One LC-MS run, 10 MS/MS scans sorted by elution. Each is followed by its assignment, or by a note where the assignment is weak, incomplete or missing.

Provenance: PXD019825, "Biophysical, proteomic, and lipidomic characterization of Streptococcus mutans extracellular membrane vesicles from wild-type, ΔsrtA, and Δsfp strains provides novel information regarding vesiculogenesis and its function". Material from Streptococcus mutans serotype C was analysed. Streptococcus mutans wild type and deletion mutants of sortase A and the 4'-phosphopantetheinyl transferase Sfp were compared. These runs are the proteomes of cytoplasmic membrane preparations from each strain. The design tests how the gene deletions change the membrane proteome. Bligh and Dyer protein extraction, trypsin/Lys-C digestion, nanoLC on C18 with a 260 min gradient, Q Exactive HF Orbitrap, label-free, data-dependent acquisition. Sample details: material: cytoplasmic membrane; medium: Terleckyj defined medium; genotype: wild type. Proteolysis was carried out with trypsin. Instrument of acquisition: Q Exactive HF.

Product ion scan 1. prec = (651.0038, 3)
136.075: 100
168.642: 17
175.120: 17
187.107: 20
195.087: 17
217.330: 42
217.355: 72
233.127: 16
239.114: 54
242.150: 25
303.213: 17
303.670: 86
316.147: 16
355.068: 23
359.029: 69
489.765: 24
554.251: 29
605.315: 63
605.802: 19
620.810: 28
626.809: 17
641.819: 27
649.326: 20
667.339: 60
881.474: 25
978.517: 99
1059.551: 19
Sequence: THSEVLFSAPYLKENSK via the M+1 peak
Probability correct: 90%
Elemental formula: C88H136N22O28
Calculated monoisotopic mass: 1948.9894 Da
Matched intensity: 48%
Bond coverage: 6 of 16
Order not shown by the fragments: T1-H2, S3-V5, F7-A9, Y11-L12, K13-K17
Ions assigned:
136.075: 100 Y immonium
168.642: 17 n/a
175.120: 17 n/a
187.107: 20 n/a
195.087: 17 n/a
217.330: 42 n/a
217.355: 72 n/a
233.127: 16 n/a
239.114: 54 b2
242.150: 25 n/a
303.213: 17 n/a
303.670: 86 n/a
316.147: 16 internal-SEV
355.068: 23 n/a
359.029: 69 n/a
489.765: 24 y8++
554.251: 29 b5
605.315: 63 y5
605.802: 19 n/a
620.810: 28 n/a
626.809: 17 n/a
641.819: 27 n/a
649.326: 20 b6-H2O
667.339: 60 b6
881.474: 25 y7
978.517: 99 y8
1059.551: 19 n/a

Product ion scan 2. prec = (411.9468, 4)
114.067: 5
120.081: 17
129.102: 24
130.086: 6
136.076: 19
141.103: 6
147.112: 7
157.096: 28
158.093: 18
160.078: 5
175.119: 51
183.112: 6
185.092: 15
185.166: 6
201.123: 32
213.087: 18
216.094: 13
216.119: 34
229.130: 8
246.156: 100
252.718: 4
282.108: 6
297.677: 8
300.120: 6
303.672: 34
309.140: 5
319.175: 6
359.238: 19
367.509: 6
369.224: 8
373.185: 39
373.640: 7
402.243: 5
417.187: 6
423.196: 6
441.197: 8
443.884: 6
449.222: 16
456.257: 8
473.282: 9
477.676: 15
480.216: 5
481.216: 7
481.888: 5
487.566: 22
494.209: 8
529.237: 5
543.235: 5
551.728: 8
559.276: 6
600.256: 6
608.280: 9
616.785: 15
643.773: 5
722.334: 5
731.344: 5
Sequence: SPDLDAHLVGENIAR and a calcium ion in place of two protons (+37.947 Da), position not fixed by the fragments
Probability correct: 90%
Ions assigned:
114.067: 5 n/a
120.081: 17 n/a
129.102: 24 n/a
130.086: 6 n/a
136.076: 19 n/a
141.103: 6 n/a
147.112: 7 n/a
157.096: 28 a2
158.093: 18 y1-NH3
160.078: 5 n/a
175.119: 51 y1
183.112: 6 n/a
185.092: 15 b2
185.166: 6 n/a
201.123: 32 n/a
213.087: 18 internal-PD
216.094: 13 n/a
216.119: 34 n/a
229.130: 8 y2-NH3
246.156: 100 y2
252.718: 4 n/a
282.108: 6 b3-H2O
297.677: 8 n/a
300.120: 6 b3
303.672: 34 n/a
309.140: 5 n/a
319.175: 6 n/a
359.238: 19 y3
367.509: 6 n/a
369.224: 8 n/a
373.185: 39 y10+++
373.640: 7 n/a
402.243: 5 n/a
417.187: 6 n/a
423.196: 6 n/a
441.197: 8 internal-PDLD
443.884: 6 n/a
449.222: 16 y12+++
456.257: 8 y4-NH3
473.282: 9 y4
477.676: 15 n/a
480.216: 5 n/a
481.216: 7 n/a
481.888: 5 n/a
487.566: 22 y13+++
494.209: 8 n/a
529.237: 5 n/a
543.235: 5 n/a
551.728: 8 n/a
559.276: 6 y10++
600.256: 6 n/a
608.280: 9 y11-NH3++
616.785: 15 y11++
643.773: 5 b12++
722.334: 5 y13-NH3++
731.344: 5 n/a

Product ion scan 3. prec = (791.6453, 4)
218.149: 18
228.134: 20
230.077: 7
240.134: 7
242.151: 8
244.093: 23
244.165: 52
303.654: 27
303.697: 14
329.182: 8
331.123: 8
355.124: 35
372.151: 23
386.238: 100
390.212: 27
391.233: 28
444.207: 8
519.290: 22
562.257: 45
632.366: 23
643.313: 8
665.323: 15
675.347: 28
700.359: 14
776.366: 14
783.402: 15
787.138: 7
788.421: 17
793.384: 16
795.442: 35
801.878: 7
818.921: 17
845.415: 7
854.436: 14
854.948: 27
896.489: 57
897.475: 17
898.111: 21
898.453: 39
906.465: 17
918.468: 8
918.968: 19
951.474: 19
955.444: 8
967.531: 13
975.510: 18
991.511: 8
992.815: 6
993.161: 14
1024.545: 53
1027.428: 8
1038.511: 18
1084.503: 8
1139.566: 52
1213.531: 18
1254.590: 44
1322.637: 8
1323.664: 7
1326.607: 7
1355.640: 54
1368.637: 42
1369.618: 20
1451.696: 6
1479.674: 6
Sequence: SVNGREPSQEELQAAFQRGEFSQTVPAAK via the M+2 peak
Probability correct: 80%
Competing matches: SVNGREPSQEELQ[Deamidated]AAFQRGEFSQTVPAAK via the M+1 peak (10%)
The extra dalton could be deamidation or an isotope peak.
Ions assigned (top candidate):
218.149: 18 y2
228.134: 20 n/a
230.077: 7 n/a
240.134: 7 n/a
242.151: 8 n/a
244.093: 23 n/a
244.165: 52 n/a
303.654: 27 n/a
303.697: 14 n/a
329.182: 8 n/a
331.123: 8 n/a
355.124: 35 n/a
372.151: 23 n/a
386.238: 100 y4
390.212: 27 n/a
391.233: 28 n/a
444.207: 8 n/a
519.290: 22 n/a
562.257: 45 n/a
632.366: 23 n/a
643.313: 8 b6
665.323: 15 n/a
675.347: 28 n/a
700.359: 14 n/a
776.366: 14 n/a
783.402: 15 y14++
787.138: 7 n/a
788.421: 17 n/a
793.384: 16 n/a
795.442: 35 n/a
801.878: 7 n/a
818.921: 17 y15++
845.415: 7 n/a
854.436: 14 y16++
854.948: 27 n/a
896.489: 57 n/a
897.475: 17 n/a
898.111: 21 n/a
898.453: 39 n/a
906.465: 17 n/a
918.468: 8 y17++
918.968: 19 y17++ isotope
951.474: 19 n/a
955.444: 8 b9
967.531: 13 n/a
975.510: 18 n/a
991.511: 8 n/a
992.815: 6 n/a
993.161: 14 n/a
1024.545: 53 n/a
1027.428: 8 n/a
1038.511: 18 n/a
1084.503: 8 b10
1139.566: 52 n/a
1213.531: 18 b11
1254.590: 44 n/a
1322.637: 8 n/a
1323.664: 7 n/a
1326.607: 7 b12
1355.640: 54 n/a
1368.637: 42 n/a
1369.618: 20 n/a
1451.696: 6 n/a
1479.674: 6 n/a

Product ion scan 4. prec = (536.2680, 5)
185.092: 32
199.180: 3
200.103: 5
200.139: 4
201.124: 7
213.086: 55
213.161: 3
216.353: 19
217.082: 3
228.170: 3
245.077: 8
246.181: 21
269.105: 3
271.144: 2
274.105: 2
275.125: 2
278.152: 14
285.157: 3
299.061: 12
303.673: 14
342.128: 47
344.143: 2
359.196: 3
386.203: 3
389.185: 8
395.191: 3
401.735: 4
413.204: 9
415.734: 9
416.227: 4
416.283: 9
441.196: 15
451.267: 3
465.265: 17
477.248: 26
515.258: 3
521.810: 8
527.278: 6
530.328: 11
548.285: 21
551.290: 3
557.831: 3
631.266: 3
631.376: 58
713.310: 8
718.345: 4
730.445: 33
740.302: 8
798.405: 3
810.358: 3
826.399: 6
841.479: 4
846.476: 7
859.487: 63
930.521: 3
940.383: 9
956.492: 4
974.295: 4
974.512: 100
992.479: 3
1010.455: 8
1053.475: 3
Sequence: SKNHHLIVLAEGVMHGEEFAAQMK via the M+1 peak
Probability correct: 30%
Ions assigned:
185.092: 32 n/a
199.180: 3 n/a
200.103: 5 n/a
200.139: 4 n/a
201.124: 7 n/a
213.086: 55 n/a
213.161: 3 n/a
216.353: 19 n/a
217.082: 3 n/a
228.170: 3 n/a
245.077: 8 n/a
246.181: 21 n/a
269.105: 3 n/a
271.144: 2 n/a
274.105: 2 n/a
275.125: 2 n/a
278.152: 14 y2
285.157: 3 n/a
299.061: 12 n/a
303.673: 14 n/a
342.128: 47 n/a
344.143: 2 n/a
359.196: 3 b6++
386.203: 3 n/a
389.185: 8 y3-NH3
395.191: 3 n/a
401.735: 4 n/a
413.204: 9 n/a
415.734: 9 b7++
416.227: 4 n/a
416.283: 9 n/a
441.196: 15 n/a
451.267: 3 n/a
465.265: 17 b8++
477.248: 26 y4
515.258: 3 n/a
521.810: 8 b9++
527.278: 6 n/a
530.328: 11 n/a
548.285: 21 y5
551.290: 3 n/a
557.831: 3 n/a
631.266: 3 y11-NH3++
631.376: 58 n/a
713.310: 8 n/a
718.345: 4 n/a
730.445: 33 n/a
740.302: 8 n/a
798.405: 3 n/a
810.358: 3 n/a
826.399: 6 n/a
841.479: 4 n/a
846.476: 7 n/a
859.487: 63 n/a
930.521: 3 n/a
940.383: 9 n/a
956.492: 4 n/a
974.295: 4 n/a
974.512: 100 n/a
992.479: 3 n/a
1010.455: 8 y9
1053.475: 3 n/a

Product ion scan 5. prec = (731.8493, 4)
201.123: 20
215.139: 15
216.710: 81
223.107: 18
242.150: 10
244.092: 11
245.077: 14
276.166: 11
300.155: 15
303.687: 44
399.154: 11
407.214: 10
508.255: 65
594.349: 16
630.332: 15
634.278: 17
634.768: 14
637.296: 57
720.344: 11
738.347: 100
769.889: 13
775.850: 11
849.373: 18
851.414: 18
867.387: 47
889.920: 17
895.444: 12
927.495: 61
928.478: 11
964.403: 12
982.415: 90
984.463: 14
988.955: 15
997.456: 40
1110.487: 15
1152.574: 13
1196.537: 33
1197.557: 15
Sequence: LPEKTYYEKN[Deamidated]AISYLQDETETMTR
Probability correct: 90%
Elemental formula: C128H198N30O46S
Calculated monoisotopic mass: 2923.3797 Da
Matched intensity: 55%
Bond coverage: 11 of 23
Order not shown by the fragments: L1-Y7, E8-S13, T23-R24
Ions assigned:
201.123: 20 internal-IS
215.139: 15 n/a
216.710: 81 n/a
223.107: 18 n/a
242.150: 10 internal-LQ
244.092: 11 internal-QD
245.077: 14 internal-DE
276.166: 11 y2
300.155: 15 internal-N[Deamidated]AI
303.687: 44 n/a
399.154: 11 n/a
407.214: 10 y3
508.255: 65 y4
594.349: 16 n/a
630.332: 15 n/a
634.278: 17 n/a
634.768: 14 n/a
637.296: 57 y5
720.344: 11 y6-H2O
738.347: 100 y6
769.889: 13 b13++
775.850: 11 n/a
849.373: 18 y7-H2O
851.414: 18 b14++
867.387: 47 y7
889.920: 17 n/a
895.444: 12 b7
927.495: 61 n/a
928.478: 11 n/a
964.403: 12 y8-H2O
982.415: 90 y8
984.463: 14 n/a
988.955: 15 n/a
997.456: 40 n/a
1110.487: 15 y9
1152.574: 13 n/a
1196.537: 33 n/a
1197.557: 15 n/a

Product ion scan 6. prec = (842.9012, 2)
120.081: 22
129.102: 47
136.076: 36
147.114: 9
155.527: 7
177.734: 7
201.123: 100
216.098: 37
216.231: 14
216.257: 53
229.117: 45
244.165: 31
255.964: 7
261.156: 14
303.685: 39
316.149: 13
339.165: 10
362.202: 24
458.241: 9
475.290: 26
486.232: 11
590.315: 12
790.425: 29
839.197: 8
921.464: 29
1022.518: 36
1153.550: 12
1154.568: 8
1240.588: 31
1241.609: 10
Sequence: DISQSMTMSLDLTNK via the M+1 peak
Probability correct: 99%
Elemental formula: C68H118N18O27S2
Calculated monoisotopic mass: 1682.7855 Da
Matched intensity: 63%
Bond coverage: 12 of 14
Order not shown by the fragments: D1-I2, S9-L10
Ions assigned:
120.081: 22 n/a
129.102: 47 y1-H2O
136.076: 36 n/a
147.114: 9 y1
155.527: 7 n/a
177.734: 7 n/a
201.123: 100 a2
216.098: 37 internal-SQ
216.231: 14 n/a
216.257: 53 n/a
229.117: 45 b2
244.165: 31 n/a
255.964: 7 n/a
261.156: 14 y2
303.685: 39 n/a
316.149: 13 b3
339.165: 10 n/a
362.202: 24 y3
458.241: 9 n/a
475.290: 26 y4
486.232: 11 n/a
590.315: 12 y5
790.425: 29 y7
839.197: 8 n/a
921.464: 29 y8
1022.518: 36 y9
1153.550: 12 y10
1154.568: 8 n/a
1240.588: 31 y11
1241.609: 10 n/a

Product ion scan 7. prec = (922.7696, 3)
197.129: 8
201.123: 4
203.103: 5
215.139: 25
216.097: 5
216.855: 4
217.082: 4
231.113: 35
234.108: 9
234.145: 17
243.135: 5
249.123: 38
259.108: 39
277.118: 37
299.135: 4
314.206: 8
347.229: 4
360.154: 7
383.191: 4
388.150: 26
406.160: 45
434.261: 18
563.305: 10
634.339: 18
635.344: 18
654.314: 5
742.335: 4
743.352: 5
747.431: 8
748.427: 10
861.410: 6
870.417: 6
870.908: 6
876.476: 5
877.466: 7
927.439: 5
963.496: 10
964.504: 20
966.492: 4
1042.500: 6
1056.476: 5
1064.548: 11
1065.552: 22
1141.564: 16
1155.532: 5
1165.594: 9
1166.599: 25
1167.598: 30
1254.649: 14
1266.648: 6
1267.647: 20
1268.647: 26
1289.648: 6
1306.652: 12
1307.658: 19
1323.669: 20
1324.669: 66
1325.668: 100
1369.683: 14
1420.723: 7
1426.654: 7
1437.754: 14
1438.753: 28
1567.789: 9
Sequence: TIVFNTNHDVLDGTETVISGASC[Carbamidomethyl]TTN
Probability correct: 90%
Elemental formula: C115H184N32O45S
Calculated monoisotopic mass: 2765.2814 Da
Matched intensity: 12%
Bond coverage: 7 of 25
Order not shown by the fragments: T1-I2, F4-D9, G13-T24, T25-N26
Ions assigned:
197.129: 8 b2-H2O
201.123: 4 n/a
203.103: 5 n/a
215.139: 25 b2
216.097: 5 y2-H2O
216.855: 4 n/a
217.082: 4 y2-NH3
231.113: 35 n/a
234.108: 9 y2
234.145: 17 n/a
243.135: 5 n/a
249.123: 38 n/a
259.108: 39 n/a
277.118: 37 n/a
299.135: 4 n/a
314.206: 8 b3
347.229: 4 n/a
360.154: 7 n/a
383.191: 4 n/a
388.150: 26 n/a
406.160: 45 n/a
434.261: 18 n/a
563.305: 10 n/a
634.339: 18 n/a
635.344: 18 n/a
654.314: 5 n/a
742.335: 4 n/a
743.352: 5 n/a
747.431: 8 n/a
748.427: 10 n/a
861.410: 6 n/a
870.417: 6 b16-H2O++
870.908: 6 b16-NH3++
876.476: 5 n/a
877.466: 7 n/a
927.439: 5 n/a
963.496: 10 n/a
964.504: 20 n/a
966.492: 4 n/a
1042.500: 6 b9
1056.476: 5 n/a
1064.548: 11 n/a
1065.552: 22 n/a
1141.564: 16 b10
1155.532: 5 n/a
1165.594: 9 n/a
1166.599: 25 n/a
1167.598: 30 n/a
1254.649: 14 b11
1266.648: 6 n/a
1267.647: 20 n/a
1268.647: 26 n/a
1289.648: 6 n/a
1306.652: 12 n/a
1307.658: 19 n/a
1323.669: 20 n/a
1324.669: 66 n/a
1325.668: 100 n/a
1369.683: 14 b12
1420.723: 7 n/a
1426.654: 7 n/a
1437.754: 14 n/a
1438.753: 28 n/a
1567.789: 9 n/a

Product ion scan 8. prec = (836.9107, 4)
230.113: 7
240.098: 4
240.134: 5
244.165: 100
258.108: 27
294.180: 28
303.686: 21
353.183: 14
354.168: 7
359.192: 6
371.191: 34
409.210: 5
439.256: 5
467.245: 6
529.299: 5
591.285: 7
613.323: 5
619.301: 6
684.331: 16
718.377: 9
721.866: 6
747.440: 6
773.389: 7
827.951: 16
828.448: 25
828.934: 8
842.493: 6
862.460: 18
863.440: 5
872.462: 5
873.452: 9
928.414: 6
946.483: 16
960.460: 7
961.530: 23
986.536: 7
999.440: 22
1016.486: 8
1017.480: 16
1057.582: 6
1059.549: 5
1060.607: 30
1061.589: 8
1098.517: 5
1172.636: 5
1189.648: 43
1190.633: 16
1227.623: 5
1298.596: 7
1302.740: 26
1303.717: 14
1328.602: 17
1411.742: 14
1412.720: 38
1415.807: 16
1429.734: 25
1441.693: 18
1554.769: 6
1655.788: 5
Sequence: LSGGGAVYHDLNNLNYTIISNKADEGAFDFK via the M+1 peak
Probability correct: 75%
Competing matches: LSGGGAVYHDLNNLN[Deamidated]YTIISNKADEGAFDFK (5%)
The extra dalton could be deamidation or an isotope peak.
Ions assigned (top candidate):
230.113: 7 n/a
240.098: 4 n/a
240.134: 5 b3-H2O
244.165: 100 n/a
258.108: 27 n/a
294.180: 28 y2
303.686: 21 n/a
353.183: 14 n/a
354.168: 7 n/a
359.192: 6 n/a
371.191: 34 n/a
409.210: 5 y3
439.256: 5 n/a
467.245: 6 n/a
529.299: 5 n/a
591.285: 7 n/a
613.323: 5 n/a
619.301: 6 n/a
684.331: 16 y6
718.377: 9 n/a
721.866: 6 n/a
747.440: 6 n/a
773.389: 7 n/a
827.951: 16 n/a
828.448: 25 n/a
828.934: 8 n/a
842.493: 6 n/a
862.460: 18 n/a
863.440: 5 n/a
872.462: 5 n/a
873.452: 9 n/a
928.414: 6 y8
946.483: 16 n/a
960.460: 7 n/a
961.530: 23 n/a
986.536: 7 n/a
999.440: 22 y9
1016.486: 8 n/a
1017.480: 16 b29+++
1057.582: 6 n/a
1059.549: 5 n/a
1060.607: 30 n/a
1061.589: 8 n/a
1098.517: 5 n/a
1172.636: 5 n/a
1189.648: 43 n/a
1190.633: 16 n/a
1227.623: 5 n/a
1298.596: 7 b13
1302.740: 26 n/a
1303.717: 14 n/a
1328.602: 17 y12
1411.742: 14 n/a
1412.720: 38 n/a
1415.807: 16 n/a
1429.734: 25 n/a
1441.693: 18 y13
1554.769: 6 y14
1655.788: 5 n/a

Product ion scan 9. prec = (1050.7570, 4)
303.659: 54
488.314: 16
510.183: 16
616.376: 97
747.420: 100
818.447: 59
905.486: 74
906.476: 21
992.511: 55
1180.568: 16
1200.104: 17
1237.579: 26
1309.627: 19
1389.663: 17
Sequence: GQAVTEPNLHSDITTDNIHQIIFAC[Carbamidomethyl]DAGMGSSAMGASILR via the M+1 peak
Probability correct: 50%
Ions assigned:
303.659: 54 n/a
488.314: 16 y4
510.183: 16 n/a
616.376: 97 y6
747.420: 100 y7
818.447: 59 y8
905.486: 74 y9
906.476: 21 n/a
992.511: 55 y10
1180.568: 16 y12
1200.104: 17 n/a
1237.579: 26 y13
1309.627: 19 y25-NH3++
1389.663: 17 n/a

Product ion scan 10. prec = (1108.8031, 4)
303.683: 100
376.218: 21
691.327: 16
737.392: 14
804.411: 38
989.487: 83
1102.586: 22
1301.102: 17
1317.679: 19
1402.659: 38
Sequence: LVSIDFKEAVVDPDDRETLQDMTVQAINDALGQIEDATQK via the M+1 peak
Probability correct: 55%
Ions assigned:
303.683: 100 n/a
376.218: 21 y3
691.327: 16 y6
737.392: 14 n/a
804.411: 38 y7
989.487: 83 y9
1102.586: 22 y10
1301.102: 17 b23-NH3++
1317.679: 19 n/a
1402.659: 38 y13